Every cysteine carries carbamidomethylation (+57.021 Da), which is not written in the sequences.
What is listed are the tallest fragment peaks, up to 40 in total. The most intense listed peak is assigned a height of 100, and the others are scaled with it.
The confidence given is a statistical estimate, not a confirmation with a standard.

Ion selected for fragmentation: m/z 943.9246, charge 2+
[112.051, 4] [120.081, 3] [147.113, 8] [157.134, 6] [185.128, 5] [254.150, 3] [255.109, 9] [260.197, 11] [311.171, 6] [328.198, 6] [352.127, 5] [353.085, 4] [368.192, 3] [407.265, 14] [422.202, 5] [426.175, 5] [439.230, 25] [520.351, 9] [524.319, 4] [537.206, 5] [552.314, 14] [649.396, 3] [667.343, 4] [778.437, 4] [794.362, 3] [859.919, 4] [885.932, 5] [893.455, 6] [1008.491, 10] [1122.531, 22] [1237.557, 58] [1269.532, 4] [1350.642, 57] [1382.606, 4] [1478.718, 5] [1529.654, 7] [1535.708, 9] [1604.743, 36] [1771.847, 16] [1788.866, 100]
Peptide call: AIS(+79.97)GQLDNDDEELFLK (99%)
Formula: C78H124N19O33P | Monoisotopic mass: 1885.8347 Da | Share of listed intensity explained: 66% | Bonds covered: 13 of 15 | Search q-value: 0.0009 | Precursor neutral mass: 1885.835 Da | Residues the ladder does not order: A1-I2, G4-Q5
Peaks accounted for:
[112.051, 4](?) [120.081, 3](F immonium) [147.113, 8](y1) [157.134, 6](a2) [185.128, 5](b2) [254.150, 3](b3-H3PO4) [255.109, 9](?) [260.197, 11](y2) [311.171, 6](b4-H3PO4) [328.198, 6](?) [352.127, 5](b3) [353.085, 4](internal S(+79.97)GQ) [368.192, 3](?) [407.265, 14](y3) [422.202, 5](?) [426.175, 5](?) [439.230, 25](b5-H3PO4) [520.351, 9](y4) [524.319, 4](?) [537.206, 5](b5) [552.314, 14](b6-H3PO4) [649.396, 3](y5) [667.343, 4](b7-H3PO4) [778.437, 4](y6) [794.362, 3](?) [859.919, 4](?) [885.932, 5](?) [893.455, 6](y7) [1008.491, 10](y8) [1122.531, 22](y9) [1237.557, 58](y10) [1269.532, 4](b12-H3PO4) [1350.642, 57](y11) [1382.606, 4](b13-H3PO4) [1478.718, 5](?) [1529.654, 7](?) [1535.708, 9](y13) [1604.743, 36](y14-H3PO4) [1771.847, 16](?) [1788.866, 100](?)

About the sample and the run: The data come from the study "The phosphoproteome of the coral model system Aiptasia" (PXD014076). Sample species: Exaiptasia diaphana. Urea lysis, FASP trypsin/Lys-C digestion, high pH reversed-phase fractionation, TiO2 phosphopeptide enrichment, nanoLC on C18 with Q Exactive HF (DDA) or Orbitrap Fusion Lumos (DIA). Conditions of this sample: material: whole anemones; extract: TiO2 phosphopeptide enrichment after high pH fractionation. Digestion was done with trypsin. Multiply charged fragments may be listed at their singly charged m/z, since the data were charge-deconvoluted.